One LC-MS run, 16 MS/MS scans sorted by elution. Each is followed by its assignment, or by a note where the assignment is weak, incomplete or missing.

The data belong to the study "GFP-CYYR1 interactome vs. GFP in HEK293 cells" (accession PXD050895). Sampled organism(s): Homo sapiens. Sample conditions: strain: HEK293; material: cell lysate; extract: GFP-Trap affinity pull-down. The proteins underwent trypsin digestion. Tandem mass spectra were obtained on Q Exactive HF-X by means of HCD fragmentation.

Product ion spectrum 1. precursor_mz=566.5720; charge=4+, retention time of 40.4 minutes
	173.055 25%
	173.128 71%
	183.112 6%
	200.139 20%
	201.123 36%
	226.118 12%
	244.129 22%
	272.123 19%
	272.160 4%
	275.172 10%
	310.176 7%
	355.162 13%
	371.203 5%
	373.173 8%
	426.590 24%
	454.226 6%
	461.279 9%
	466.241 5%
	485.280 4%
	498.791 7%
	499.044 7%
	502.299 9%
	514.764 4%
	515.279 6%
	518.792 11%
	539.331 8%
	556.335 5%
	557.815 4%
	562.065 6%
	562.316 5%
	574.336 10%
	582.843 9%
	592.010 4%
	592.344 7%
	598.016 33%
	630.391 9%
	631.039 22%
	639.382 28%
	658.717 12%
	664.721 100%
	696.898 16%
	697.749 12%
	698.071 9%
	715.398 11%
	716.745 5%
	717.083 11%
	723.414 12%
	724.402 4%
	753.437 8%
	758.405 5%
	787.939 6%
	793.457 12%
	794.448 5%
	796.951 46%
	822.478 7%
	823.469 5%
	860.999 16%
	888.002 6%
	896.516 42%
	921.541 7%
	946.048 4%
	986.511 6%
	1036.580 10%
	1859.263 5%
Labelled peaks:
- b2, 173.055
- int VT-CO, 173.128
- int VT-H2O, 183.112
- int VT, 201.123
- a3, 244.129
- b3, 272.123
- int TVA, 272.160
- b4-H2O, 355.162
- b4, 373.173
- b5-H2O, 454.226
- y19 4+, 498.791
- y19 4+ isotope, 499.044
- precursor-H2O 4+, 562.065
- precursor-NH3 4+, 562.316
- y16 3+, 574.336
- y17 3+, 598.016
- y18 3+, 631.039
- y19 3+, 664.721
- y20 3+, 697.749
- y21 3+, 716.745
- y21 3+ isotope, 717.083
- y16 2+, 860.999
- y17-NH3 2+, 888.002
- y17 2+, 896.516
- y18 2+, 946.048
Match: DGVTVAVISGEALGIKSKVYTR (90%)
Share of listed intensity explained: 56%; Organism: Homo sapiens; Stretches of unproven order: V7-R22

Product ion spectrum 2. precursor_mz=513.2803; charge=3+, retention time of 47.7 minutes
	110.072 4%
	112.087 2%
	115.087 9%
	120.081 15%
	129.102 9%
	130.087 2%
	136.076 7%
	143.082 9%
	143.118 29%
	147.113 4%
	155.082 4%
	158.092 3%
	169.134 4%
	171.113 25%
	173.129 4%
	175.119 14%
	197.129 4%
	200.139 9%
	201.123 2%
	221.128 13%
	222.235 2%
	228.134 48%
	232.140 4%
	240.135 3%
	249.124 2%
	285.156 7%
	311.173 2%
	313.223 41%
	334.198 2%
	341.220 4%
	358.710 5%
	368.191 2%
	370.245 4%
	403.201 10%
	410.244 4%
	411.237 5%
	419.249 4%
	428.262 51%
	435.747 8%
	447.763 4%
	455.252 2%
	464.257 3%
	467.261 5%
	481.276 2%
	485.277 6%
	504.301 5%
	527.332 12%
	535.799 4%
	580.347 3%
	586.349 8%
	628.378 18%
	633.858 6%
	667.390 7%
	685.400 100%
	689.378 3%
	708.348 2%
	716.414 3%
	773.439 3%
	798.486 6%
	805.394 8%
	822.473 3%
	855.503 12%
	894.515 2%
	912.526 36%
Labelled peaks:
- Imm-H, 110.072
- Imm-R-NH3, 112.087
- a2, 115.087
- Imm-F, 120.081
- b2, 143.082
- y1-NH3, 158.092
- y1, 175.119
- y7 2+, 485.277
- y8 2+, 535.799
- y4, 586.349
- y10 2+, 633.858
- y11-H2O 2+, 689.378
- y6, 822.473
Match: AAEPVTFHVPWKR (90%)
Share of listed intensity explained: 13%; Organism: Homo sapiens; Stretches of unproven order: P4-V5, H8-V9, P10-K12

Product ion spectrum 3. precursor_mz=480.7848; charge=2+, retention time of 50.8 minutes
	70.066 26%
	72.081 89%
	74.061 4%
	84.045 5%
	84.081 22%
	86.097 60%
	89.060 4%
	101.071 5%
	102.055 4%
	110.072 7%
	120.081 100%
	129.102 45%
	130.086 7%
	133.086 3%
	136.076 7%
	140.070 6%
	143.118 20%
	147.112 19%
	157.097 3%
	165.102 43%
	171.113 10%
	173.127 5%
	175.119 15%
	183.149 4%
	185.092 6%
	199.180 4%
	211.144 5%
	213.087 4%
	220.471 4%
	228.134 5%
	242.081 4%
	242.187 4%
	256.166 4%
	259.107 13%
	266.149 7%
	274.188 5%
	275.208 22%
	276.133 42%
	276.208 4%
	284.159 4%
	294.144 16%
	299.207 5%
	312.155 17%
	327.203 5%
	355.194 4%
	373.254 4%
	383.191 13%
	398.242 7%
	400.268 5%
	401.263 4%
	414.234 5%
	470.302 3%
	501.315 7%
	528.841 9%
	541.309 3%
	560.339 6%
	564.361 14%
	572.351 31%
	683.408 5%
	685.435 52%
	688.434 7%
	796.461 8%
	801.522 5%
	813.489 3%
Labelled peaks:
- Imm-V, 72.081
- Imm-Q-NH3, 84.045
- Imm-L/I, 86.097
- Imm-Q, 101.071
- Imm-F, 120.081
- y1, 175.119
- int QV, 228.134
- b2-NH3, 259.107
- y2, 274.188
- b2, 276.133
- int QVV, 327.203
- y3, 373.254
- int AQVV, 398.242
- y4, 501.315
- y5, 572.351
- y6, 685.435
- y7-NH3, 796.461
- y7, 813.489
Match: FQIAQVVR (99%)
Share of listed intensity explained: 51%; Organism: Homo sapiens; Stretches of unproven order: none

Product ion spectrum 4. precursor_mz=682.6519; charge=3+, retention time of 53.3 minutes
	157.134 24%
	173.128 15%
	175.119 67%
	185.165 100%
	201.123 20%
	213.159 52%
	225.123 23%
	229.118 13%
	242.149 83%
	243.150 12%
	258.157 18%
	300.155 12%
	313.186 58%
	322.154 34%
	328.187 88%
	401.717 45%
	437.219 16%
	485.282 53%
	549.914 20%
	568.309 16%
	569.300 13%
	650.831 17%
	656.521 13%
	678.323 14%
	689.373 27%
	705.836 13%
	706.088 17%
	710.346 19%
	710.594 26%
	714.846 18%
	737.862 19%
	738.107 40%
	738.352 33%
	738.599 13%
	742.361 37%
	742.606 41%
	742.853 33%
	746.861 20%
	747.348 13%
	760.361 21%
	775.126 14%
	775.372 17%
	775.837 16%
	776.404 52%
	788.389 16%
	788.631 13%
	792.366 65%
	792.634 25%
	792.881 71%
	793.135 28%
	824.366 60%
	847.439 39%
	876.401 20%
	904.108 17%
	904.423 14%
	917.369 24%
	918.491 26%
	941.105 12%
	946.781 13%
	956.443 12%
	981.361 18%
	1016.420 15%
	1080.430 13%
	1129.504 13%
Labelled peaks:
- y1, 175.119
- a2, 185.165
- b2, 213.159
- y2-CH4SO, 258.157
- int LDA, 300.155
- y2, 322.154
- b3, 328.187
- y14 2+, 775.837
- y15-CH4SO 2+, 792.366
- y15 2+, 824.366
- y7, 981.361
- y8, 1080.430
- y9-CH4SO, 1129.504
Match: VLDAPGGGSVLVM[+15.9949]EHMDM[+15.9949]R (50%); VLDAPGGGSVLVMEHM[+15.9949]DM[+15.9949]R (35%); VLDAPGGGSVLVM[+15.9949]EHM[+15.9949]DMR (5%)
Too few site-determining ions to place the modification firmly.
Organism: Homo sapiens

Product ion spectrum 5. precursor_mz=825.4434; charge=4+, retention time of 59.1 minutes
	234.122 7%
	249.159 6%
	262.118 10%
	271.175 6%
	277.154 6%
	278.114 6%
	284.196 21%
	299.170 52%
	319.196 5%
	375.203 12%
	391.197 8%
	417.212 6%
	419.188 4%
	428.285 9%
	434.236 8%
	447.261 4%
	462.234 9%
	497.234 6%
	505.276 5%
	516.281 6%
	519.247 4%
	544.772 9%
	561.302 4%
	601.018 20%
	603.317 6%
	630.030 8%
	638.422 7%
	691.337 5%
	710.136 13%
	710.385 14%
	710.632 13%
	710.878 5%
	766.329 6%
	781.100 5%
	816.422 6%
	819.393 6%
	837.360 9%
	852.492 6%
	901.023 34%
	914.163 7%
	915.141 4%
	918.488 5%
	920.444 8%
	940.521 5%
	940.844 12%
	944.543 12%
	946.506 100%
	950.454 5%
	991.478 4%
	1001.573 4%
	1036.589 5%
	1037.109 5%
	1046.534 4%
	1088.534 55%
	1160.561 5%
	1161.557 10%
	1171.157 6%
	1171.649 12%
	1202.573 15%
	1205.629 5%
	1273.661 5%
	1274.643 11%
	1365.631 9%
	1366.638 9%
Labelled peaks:
- int LY-CO, 249.159
- a3, 271.175
- int LY, 277.154
- b3, 299.170
- int NLY, 391.197
- y4, 428.285
- a4, 434.236
- b4, 462.234
- int PPSNT, 497.234
- y18 3+, 601.018
- y19 3+, 630.030
- y6, 638.422
- y24 3+, 781.100
- y17 2+, 852.492
- y18 2+, 901.023
- y28 3+, 914.163
- y19 2+, 944.543
- y29 3+, 946.506
- y21 2+, 1036.589
- y24 2+, 1171.157
- y24 2+ isotope, 1171.649
Match: ANLYPPSNTPGDALSPGGGLRPNGQTKPLPALK (90%)
Share of listed intensity explained: 48%; Organism: Homo sapiens; Stretches of unproven order: A1-L3, P6-T9, P10-D12, A13-L14, G17-K27, P28-L29, P30-K33

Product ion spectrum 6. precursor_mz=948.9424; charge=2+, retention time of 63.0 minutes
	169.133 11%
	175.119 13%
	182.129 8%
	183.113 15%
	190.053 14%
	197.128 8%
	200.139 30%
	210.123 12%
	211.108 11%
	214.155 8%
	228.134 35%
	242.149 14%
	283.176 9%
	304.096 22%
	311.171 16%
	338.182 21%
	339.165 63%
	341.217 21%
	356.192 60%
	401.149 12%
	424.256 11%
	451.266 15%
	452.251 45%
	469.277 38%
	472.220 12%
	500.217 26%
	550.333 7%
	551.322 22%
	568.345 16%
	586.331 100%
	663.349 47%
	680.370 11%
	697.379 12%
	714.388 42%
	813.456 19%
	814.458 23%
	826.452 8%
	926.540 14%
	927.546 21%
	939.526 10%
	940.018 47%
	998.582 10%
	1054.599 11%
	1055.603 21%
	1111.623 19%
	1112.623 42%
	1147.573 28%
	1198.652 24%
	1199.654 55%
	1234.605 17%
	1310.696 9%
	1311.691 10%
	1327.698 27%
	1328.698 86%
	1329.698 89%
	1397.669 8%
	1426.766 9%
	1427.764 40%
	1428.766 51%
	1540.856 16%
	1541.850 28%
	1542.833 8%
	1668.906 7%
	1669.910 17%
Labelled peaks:
- b1, 190.053
- y2-H2O, 200.139
- b2, 304.096
- b3, 401.149
- a4, 472.220
- b4, 500.217
- y6, 663.349
- y12, 1147.573
- y13, 1234.605
- y14, 1397.669
Match: [+42.0106]-M[+15.9949]NPVYSPGSSGVPYANAK (90%)
Share of listed intensity explained: 14%; Organism: Homo sapiens; Stretches of unproven order: P7-V12, P13-K18

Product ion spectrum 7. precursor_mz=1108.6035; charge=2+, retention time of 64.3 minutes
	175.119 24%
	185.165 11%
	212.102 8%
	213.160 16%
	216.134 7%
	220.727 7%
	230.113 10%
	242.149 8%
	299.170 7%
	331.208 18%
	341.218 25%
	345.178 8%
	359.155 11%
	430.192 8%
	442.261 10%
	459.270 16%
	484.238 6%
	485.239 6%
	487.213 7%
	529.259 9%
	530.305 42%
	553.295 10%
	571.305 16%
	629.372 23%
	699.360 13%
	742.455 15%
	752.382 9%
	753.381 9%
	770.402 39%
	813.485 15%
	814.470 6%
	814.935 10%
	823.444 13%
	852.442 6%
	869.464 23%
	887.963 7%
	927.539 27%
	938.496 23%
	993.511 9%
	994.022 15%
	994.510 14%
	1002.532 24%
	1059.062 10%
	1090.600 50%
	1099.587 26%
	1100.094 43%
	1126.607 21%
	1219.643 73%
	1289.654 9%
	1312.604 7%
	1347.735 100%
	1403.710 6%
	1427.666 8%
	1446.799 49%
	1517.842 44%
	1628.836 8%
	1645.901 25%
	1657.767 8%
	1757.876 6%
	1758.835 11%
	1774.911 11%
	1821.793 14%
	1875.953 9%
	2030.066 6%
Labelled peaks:
- y1, 175.119
- a2, 185.165
- int QT-H2O, 212.102
- b2, 213.160
- int QT, 230.113
- int LQ, 242.149
- int QAV, 299.170
- y3, 331.208
- b3, 341.218
- int QTE, 359.155
- int TEQA, 430.192
- b4, 442.261
- y4, 459.270
- int QTEQ, 487.213
- y5, 530.305
- b5-H2O, 553.295
- b5, 571.305
- y6, 629.372
- b6, 699.360
- y7, 742.455
- b7-H2O, 752.382
- b7-NH3, 753.381
- b7, 770.402
- y8, 813.485
- y15-NH3 2+, 814.935
- y15 2+, 823.444
- b8-NH3, 852.442
- b8, 869.464
- y16 2+, 887.963
- y9, 927.539
- y17 2+, 938.496
- y18-H2O 2+, 993.511
- y18-NH3 2+, 994.022
- y18 2+, 1002.532
- y19 2+, 1059.062
- y10, 1090.600
- precursor-H2O 2+, 1099.587
- precursor-NH3 2+, 1100.094
- b10, 1126.607
- y11, 1219.643
- b11, 1289.654
- y12, 1347.735
- b12, 1403.710
- y13, 1446.799
- y14, 1517.842
- y15, 1645.901
- y16, 1774.911
Match: VLQTEQAVKEYNALVAQGVR (99%)
Share of listed intensity explained: 87%; Organism: Homo sapiens; Stretches of unproven order: G18-V19

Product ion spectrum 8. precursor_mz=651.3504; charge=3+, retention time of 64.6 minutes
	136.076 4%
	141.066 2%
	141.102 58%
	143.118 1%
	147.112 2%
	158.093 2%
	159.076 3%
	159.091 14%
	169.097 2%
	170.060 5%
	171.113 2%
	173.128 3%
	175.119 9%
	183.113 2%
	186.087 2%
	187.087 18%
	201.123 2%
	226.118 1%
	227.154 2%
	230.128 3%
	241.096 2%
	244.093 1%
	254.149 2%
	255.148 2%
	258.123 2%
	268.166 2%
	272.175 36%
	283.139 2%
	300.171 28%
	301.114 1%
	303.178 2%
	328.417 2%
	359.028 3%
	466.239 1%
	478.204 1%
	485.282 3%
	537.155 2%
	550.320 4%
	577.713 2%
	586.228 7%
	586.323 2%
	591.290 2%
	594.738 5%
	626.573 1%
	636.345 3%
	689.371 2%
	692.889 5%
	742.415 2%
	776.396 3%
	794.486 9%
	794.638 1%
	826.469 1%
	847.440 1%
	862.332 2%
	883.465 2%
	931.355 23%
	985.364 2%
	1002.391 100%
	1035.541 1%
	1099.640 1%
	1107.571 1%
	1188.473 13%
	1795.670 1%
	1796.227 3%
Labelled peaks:
- y1-NH3, 158.093
- a2, 159.076
- y1, 175.119
- b3, 244.093
- b4, 301.114
- y10 2+, 550.320
- y12 2+, 636.345
- y13 2+, 692.889
- y7, 794.486
- y16 2+, 826.469
- y10, 1099.640
Match: DAGGPAVLGDPAHPPQLLAR (90%)
Share of listed intensity explained: 9%; Organism: Homo sapiens; Stretches of unproven order: D1-G3, P5-V7, G9-D10, P11-H13, P14-A19

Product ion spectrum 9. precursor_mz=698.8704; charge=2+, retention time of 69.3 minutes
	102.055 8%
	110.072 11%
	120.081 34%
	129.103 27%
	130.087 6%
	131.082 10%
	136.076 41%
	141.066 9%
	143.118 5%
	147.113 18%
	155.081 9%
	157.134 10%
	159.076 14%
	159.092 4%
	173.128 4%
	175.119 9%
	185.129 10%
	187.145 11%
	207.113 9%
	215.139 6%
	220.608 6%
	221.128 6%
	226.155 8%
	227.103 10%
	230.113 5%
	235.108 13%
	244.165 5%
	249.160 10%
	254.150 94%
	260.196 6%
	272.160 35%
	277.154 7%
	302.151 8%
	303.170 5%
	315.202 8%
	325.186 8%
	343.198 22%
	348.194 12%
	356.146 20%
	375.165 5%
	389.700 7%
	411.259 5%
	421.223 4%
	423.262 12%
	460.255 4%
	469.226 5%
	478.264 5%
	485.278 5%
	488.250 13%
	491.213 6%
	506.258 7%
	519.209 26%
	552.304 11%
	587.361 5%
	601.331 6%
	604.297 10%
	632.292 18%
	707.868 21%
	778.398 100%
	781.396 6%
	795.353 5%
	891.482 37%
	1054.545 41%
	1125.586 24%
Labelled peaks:
- Imm-E, 102.055
- y1-H2O, 129.103
- y1-NH3, 130.087
- a2, 131.082
- Imm-Y, 136.076
- b2-H2O, 141.066
- y1, 147.113
- int LA-CO, 157.134
- b2, 159.076
- int LA, 185.129
- int TL-CO, 187.145
- int AY-CO, 207.113
- int TL, 215.139
- int PE, 227.103
- int AY, 235.108
- a3, 244.165
- int YL-CO, 249.160
- b3-H2O, 254.150
- y2, 260.196
- b3, 272.160
- int YL, 277.154
- a4, 315.202
- b4-H2O, 325.186
- b4, 343.198
- int LAY, 348.194
- int PEE, 356.146
- y6 2+, 389.700
- y3, 423.262
- int LPEE, 469.226
- a5, 478.264
- b5-H2O, 488.250
- b5, 506.258
- int PEEY, 519.209
- y4, 552.304
- b6-H2O, 601.331
- int PEEYI, 632.292
- y6, 778.398
- y7, 891.482
- y8, 1054.545
- y9, 1125.586
Match: GTLAYLPEEYIK (99%)
Share of listed intensity explained: 79%; Organism: Homo sapiens; Stretches of unproven order: G1-T2, P7-E8

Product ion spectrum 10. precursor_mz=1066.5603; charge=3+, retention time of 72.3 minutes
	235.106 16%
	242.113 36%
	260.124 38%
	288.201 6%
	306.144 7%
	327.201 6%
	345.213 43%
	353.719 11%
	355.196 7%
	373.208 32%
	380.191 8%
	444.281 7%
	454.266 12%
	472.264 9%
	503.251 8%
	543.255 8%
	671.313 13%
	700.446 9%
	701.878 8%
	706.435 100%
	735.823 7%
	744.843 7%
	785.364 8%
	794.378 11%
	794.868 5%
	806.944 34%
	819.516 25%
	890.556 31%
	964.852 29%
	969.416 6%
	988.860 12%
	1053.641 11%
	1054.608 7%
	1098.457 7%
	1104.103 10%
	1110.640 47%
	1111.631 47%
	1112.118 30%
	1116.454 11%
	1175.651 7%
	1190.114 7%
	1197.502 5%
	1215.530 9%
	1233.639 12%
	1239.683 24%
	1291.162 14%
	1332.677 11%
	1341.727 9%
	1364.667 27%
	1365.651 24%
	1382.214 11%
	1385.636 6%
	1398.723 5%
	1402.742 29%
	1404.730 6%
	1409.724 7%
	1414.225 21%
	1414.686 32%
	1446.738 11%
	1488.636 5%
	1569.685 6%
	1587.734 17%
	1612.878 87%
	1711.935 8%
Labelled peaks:
- b2, 235.106
- b3, 306.144
- y6, 700.446
- y27 3+, 964.852
- y20 2+, 1111.631
- y21 2+, 1175.651
- b27-H2O 2+, 1382.214
Match: AYAPGGPAYQPVVEAFGTDILHKDGIINRK (60%)
Probably mixed in: TTGIVM[+15.9949]DSGDGVTHTVPIYEGYALPHAILR (3+), giving b3 260.124, y2 288.201, b4 373.208, y6 706.435, y7 819.516, y8 890.556, y10 1110.640, y11 1239.683, y12 1402.742, b16 1587.734, y14 1612.878

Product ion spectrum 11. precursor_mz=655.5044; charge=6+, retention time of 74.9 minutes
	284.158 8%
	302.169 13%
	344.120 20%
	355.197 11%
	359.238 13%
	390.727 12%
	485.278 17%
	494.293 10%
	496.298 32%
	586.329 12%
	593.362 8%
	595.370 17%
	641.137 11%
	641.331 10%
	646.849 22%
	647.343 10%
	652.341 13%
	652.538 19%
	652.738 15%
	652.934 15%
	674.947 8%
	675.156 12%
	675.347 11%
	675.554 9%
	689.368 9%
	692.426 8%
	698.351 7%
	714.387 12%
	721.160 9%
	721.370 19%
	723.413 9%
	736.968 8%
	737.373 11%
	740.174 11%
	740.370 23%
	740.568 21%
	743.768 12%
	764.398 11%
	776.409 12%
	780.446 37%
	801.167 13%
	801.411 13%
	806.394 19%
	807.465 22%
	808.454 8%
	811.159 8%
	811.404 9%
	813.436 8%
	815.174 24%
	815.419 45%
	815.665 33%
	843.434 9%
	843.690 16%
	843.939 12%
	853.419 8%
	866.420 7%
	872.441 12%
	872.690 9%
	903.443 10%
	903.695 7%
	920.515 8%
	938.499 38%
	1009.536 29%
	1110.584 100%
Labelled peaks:
- y3, 359.238
- y7 2+, 390.727
- y4, 496.298
- y5, 595.370
- b11 2+, 641.331
- y19 3+, 721.370
- y6, 723.413
- y20 3+, 764.398
- y7, 780.446
Match: TLNNDLGPNWRDKLEYFEERPFAAASIGQVHLAR (60%)
Probably mixed in: TVTAMDVVYALK (2+), giving b3 302.169, y4 494.293, y5 593.362, y7 807.465, y8 938.499, y9 1009.536, y10 1110.584

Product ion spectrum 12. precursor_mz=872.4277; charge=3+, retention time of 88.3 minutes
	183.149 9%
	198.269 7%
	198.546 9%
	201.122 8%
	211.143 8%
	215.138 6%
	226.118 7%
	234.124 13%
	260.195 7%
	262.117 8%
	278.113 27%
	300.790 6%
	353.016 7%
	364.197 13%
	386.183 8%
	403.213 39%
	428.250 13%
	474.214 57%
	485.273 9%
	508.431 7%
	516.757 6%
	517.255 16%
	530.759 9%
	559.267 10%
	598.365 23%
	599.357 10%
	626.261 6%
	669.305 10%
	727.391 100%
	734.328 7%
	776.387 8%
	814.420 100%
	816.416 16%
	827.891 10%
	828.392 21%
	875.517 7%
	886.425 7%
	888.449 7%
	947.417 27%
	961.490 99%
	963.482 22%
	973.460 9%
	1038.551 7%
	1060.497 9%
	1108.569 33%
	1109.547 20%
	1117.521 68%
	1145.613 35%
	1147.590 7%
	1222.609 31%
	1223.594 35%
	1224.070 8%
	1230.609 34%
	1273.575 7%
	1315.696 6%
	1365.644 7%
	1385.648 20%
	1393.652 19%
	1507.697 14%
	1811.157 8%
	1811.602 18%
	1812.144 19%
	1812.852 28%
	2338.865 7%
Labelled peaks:
- int LP-CO, 183.149
- int LP, 211.143
- int NF-CO, 234.124
- int NF, 262.117
- int YN, 278.113
- y6 2+, 364.197
- y3-NH3, 386.183
- y3, 403.213
- y4, 517.255
- b10 2+, 559.267
- y6, 727.391
- y7, 814.420
- b14 2+, 827.891
- b8, 888.449
- y8, 961.490
- y9, 1108.569
- b10, 1117.521
- y10, 1222.609
- b11, 1230.609
- y11, 1385.648
- b12, 1393.652
- b13, 1507.697
Match: GLPYRATENDIYNFFSPLNPMR (90%)
Share of listed intensity explained: 55%; Organism: Homo sapiens; Stretches of unproven order: G1-E8, N9-D10, P17-L18, P20-R22

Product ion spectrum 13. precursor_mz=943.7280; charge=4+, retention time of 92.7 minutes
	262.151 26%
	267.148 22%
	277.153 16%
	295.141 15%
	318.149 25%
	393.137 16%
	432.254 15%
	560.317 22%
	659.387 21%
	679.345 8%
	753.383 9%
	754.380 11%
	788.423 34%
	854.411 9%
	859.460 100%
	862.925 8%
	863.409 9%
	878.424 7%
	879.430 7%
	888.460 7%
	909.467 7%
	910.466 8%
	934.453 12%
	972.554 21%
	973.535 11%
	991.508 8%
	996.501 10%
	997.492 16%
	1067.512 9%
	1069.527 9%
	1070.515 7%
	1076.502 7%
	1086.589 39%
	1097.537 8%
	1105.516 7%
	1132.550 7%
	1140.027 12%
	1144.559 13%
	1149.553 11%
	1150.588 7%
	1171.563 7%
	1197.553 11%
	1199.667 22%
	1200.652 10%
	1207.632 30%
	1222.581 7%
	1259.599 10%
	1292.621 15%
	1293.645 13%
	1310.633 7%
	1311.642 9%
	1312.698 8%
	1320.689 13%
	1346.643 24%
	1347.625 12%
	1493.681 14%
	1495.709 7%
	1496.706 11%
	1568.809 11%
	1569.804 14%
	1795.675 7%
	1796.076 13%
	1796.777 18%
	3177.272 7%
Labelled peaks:
- y2, 262.151
- a2, 267.148
- int YL, 277.153
- b2, 295.141
- y4, 432.254
- y5, 560.317
- y6, 659.387
- y7, 788.423
- b16-NH3 2+, 854.411
- y8, 859.460
- b16 2+, 862.925
- y16 2+, 910.466
- b9-H2O, 934.453
- y9, 972.554
- y10, 1086.589
- b20 2+, 1105.516
- b21-H2O 2+, 1140.027
- y11, 1199.667
Match: FFTGSLAEVEKSNSQVVEEQSYLLNIAEVQAVSR (90%)
Share of listed intensity explained: 45%; Organism: Homo sapiens; Stretches of unproven order: T3-V16, V17-E18, E19-Q20, S21-L23, A31-V32, S33-R34

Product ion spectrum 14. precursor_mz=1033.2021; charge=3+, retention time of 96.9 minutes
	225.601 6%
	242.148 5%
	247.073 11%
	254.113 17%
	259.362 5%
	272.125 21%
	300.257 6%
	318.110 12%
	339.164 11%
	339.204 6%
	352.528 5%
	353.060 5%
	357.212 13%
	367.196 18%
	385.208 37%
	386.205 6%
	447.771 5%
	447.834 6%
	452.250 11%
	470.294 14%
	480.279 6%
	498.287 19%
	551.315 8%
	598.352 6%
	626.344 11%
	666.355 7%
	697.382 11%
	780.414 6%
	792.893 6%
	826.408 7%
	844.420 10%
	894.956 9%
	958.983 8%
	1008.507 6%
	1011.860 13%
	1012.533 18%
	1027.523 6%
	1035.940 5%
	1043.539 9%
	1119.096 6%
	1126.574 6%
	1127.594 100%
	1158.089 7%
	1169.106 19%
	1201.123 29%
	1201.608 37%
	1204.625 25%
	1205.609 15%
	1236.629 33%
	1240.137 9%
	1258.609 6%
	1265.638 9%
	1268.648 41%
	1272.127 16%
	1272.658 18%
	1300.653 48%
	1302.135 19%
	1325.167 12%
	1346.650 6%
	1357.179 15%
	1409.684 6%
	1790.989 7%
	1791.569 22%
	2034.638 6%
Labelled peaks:
- int LQ, 242.148
- b3-H2O, 254.113
- b3, 272.125
- a4, 357.212
- b4-H2O, 367.196
- b4, 385.208
- y3-NH3, 386.205
- a5, 470.294
- b5-H2O, 480.279
- b5, 498.287
- a7, 598.352
- b7, 626.344
- b8, 697.382
- b9-H2O, 826.408
- b9, 844.420
- precursor-CH4SO 3+, 1011.860
- b11, 1012.533
- precursor-NH3 3+, 1027.523
- y9, 1043.539
- y22-NH3 2+, 1119.096
- y22 2+, 1127.594
- y23-CH4SO 2+, 1169.106
- y23 2+, 1201.123
- y24-CH4SO 2+, 1204.625
- y24 2+, 1236.629
- y25-CH4SO 2+, 1240.137
- y26-CH4SO 2+, 1268.648
- y25 2+, 1272.127
- y26 2+, 1300.653
- y27 2+, 1357.179
Match: PSSLLGAAM[+15.9949]PASTSAAALQEALENAGRLIDR (90%)
Share of listed intensity explained: 65%; Organism: Homo sapiens; Stretches of unproven order: P1-S3, P10-A11, S12-L22, E23-R31

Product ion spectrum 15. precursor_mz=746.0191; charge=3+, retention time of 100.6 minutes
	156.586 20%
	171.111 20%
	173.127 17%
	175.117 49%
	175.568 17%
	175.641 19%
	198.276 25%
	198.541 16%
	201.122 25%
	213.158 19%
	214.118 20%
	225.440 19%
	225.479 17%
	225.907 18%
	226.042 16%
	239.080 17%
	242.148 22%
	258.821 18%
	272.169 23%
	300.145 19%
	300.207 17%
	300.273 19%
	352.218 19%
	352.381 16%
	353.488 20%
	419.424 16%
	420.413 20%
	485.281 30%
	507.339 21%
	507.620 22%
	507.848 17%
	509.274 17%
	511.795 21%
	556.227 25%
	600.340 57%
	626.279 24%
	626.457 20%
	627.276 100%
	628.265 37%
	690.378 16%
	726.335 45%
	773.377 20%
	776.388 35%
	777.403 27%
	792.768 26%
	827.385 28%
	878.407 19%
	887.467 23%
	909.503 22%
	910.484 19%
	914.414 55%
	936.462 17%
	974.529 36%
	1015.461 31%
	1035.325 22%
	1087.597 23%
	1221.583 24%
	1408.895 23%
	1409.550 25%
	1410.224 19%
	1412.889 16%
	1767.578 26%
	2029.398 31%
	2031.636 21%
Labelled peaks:
- b2, 171.111
- y1, 175.117
- y4, 556.227
- y5, 627.276
- y6, 726.335
- b7, 773.377
- y7, 827.385
- y8, 914.414
- y9, 1015.461
- b11, 1221.583
Match: VAIQTMEVSDFTSTVACFMR (90%)
Share of listed intensity explained: 25%; Organism: Homo sapiens; Stretches of unproven order: V1-A2, I3-E7, V8-F11, C17-M19

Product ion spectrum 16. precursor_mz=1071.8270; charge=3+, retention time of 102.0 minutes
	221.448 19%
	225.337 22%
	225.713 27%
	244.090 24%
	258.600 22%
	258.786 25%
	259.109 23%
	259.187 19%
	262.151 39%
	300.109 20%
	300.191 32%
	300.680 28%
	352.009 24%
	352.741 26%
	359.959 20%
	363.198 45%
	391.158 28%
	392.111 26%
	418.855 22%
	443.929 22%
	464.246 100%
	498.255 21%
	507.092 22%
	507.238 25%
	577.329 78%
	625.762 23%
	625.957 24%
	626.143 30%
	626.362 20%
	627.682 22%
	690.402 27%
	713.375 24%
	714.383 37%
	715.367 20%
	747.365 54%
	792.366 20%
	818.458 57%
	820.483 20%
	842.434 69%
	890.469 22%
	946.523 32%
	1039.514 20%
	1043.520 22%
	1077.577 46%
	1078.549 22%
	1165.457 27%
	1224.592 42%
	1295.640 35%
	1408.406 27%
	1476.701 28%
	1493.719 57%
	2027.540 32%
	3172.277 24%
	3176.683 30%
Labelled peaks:
- int QD, 244.090
- y2, 262.151
- b3, 300.191
- y3, 363.198
- int FQD, 391.158
- int DEM[+15.9949], 392.111
- y4, 464.246
- b5-H2O, 498.255
- y5, 577.329
- y6, 690.402
- y13 2+, 747.365
- y7, 818.458
- y8, 946.523
- y9, 1077.577
- y10, 1224.592
- y11, 1295.640
- y13-NH3, 1476.701
- y13, 1493.719
Match: TVVSEFYDEM[+15.9949]IFQDPTAM[+15.9949]MQQLLTTSR (85%)
Share of listed intensity explained: 46%; Organism: Homo sapiens; Stretches of unproven order: T1-V3, S4-D14, P15-T16, S26-R27